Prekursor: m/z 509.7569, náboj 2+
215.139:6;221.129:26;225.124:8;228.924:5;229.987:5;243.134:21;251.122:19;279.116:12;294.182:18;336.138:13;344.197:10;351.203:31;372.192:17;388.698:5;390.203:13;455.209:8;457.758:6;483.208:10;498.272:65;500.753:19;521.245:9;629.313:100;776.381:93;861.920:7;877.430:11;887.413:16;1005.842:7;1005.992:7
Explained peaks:
215.139: a(2)
225.124: b(2)-H2O
243.134: b(2)
251.122: int(FM-CO)
279.116: int(FM)
294.182: y(2)
336.138: int(MFG)
351.203: y(3)
372.192: b(3)-H2O
388.698: y(6) 2+
390.203: b(3)
483.208: int(FMFG)
498.272: y(4)
500.753: precursor-H2O 2+
521.245: b(4)
629.313: y(5)
776.381: y(6)
877.430: y(7)
Assignment: [+27.9949]-ITFMFGFK
Estimated probability: 0.85
Chemical formula: C51H71N9O11S | Monoisotopic mass: 1017.4994 Da | Mass error: -0.1 ppm | Matched intensity: 83% | Bond coverage: 6 of 7 | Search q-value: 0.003 | Protein match: Acetyl-CoA carboxylase (ACC1, Q00955) | Organism: Saccharomyces cerevisiae | Neutral mass: 1017.499 Da

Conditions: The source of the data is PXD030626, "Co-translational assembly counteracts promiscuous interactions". Sample origin: Saccharomyces cerevisiae. Enzyme: trypsin. MS instrument: Orbitrap Fusion Lumos. Fragments with a clear isotope pattern were recalculated as singly charged ions.